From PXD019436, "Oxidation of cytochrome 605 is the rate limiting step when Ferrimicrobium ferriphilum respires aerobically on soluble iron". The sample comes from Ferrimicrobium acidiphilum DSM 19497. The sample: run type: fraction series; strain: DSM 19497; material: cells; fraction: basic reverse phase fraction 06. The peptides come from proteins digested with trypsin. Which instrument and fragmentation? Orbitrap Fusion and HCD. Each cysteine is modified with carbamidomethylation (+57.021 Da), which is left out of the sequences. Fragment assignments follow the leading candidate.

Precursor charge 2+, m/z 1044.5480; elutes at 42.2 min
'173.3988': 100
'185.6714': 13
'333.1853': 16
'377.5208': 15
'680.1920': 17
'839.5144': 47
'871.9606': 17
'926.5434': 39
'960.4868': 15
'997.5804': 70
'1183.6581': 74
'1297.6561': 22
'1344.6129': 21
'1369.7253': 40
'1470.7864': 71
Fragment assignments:
ion	m/z
y8	839.5144
y9	926.5434
y10	997.5804
y11	1183.6581
y13	1470.7864
Candidate peptides:
1) SATSGTITWWASPIAQVGVR (90%)
Theoretical neutral mass: 2087.0800 Da; Matched intensity: 52%; Taxon: Ferrimicrobium acidiphilum; Observed mass: 2087.081 Da